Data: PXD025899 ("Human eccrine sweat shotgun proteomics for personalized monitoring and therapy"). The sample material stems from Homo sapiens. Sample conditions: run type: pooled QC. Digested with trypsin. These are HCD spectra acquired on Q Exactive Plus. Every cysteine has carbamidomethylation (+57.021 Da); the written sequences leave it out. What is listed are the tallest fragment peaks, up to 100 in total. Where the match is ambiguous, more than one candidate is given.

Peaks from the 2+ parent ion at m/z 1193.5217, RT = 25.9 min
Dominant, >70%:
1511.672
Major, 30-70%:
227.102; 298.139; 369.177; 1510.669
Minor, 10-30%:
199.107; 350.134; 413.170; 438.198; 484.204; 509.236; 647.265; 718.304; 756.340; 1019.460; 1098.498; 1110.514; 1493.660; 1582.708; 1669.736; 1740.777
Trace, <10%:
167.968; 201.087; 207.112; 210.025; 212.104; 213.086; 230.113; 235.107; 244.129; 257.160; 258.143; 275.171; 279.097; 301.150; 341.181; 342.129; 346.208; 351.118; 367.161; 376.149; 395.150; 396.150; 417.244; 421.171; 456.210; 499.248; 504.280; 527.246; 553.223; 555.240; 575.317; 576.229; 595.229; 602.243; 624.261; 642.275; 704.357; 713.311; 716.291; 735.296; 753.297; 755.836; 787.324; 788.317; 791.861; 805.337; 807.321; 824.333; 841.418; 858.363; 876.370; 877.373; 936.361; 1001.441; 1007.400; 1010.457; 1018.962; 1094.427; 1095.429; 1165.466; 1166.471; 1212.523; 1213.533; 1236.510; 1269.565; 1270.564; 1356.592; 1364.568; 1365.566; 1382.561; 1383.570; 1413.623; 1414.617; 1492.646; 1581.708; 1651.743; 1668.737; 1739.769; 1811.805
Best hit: AYDPEAASAPGSGNPCHEASAAQK
Confidence: 99%
Close rivals: none
PTMs: only the fixed ones
Chemical formula: C98H148N30O38S
Mass error: -0.1 ppm
Bond coverage: 19 of 23
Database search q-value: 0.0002
From protein: Dermcidin (DCD, P81605)
Position in protein: 19-42
Taxon: Homo sapiens
Termini: one end was not made by the enzyme
Ions assigned:
a2: 207.112
AAS-H2O internal: 212.104
AAS internal: 230.113
b2: 235.107
y2-H2O: 257.160
y2-NH3: 258.143
y2: 275.171
PEA internal: 298.139
AASA internal: 301.150
DPE internal: 342.129
y3: 346.208
b3: 350.134
PEAA internal: 369.177
YDP internal: 376.149
PCH internal: 395.150
y4: 417.244
PEAAS internal: 456.210
y5: 504.280
PEAASA internal: 527.246
y6: 575.317
b5: 576.229
PCHEA internal: 595.229
b6: 647.265
y7: 704.357
b7: 718.304
y15^2+: 755.836
b8-H2O: 787.324
b8: 805.337
y8: 841.418
b9-H2O: 858.363
b9: 876.370
b9 isotope: 877.373
y9: 1001.441
y21^2+: 1018.962
y10: 1098.498
y12: 1269.565
y12 isotope: 1270.564
y13: 1356.592
y14: 1413.623
y14 isotope: 1414.617
y15-H2O: 1492.646
y15-NH3: 1493.660
y15: 1510.669
y15 isotope: 1511.672
y16: 1581.708
y17: 1668.737
y18: 1739.769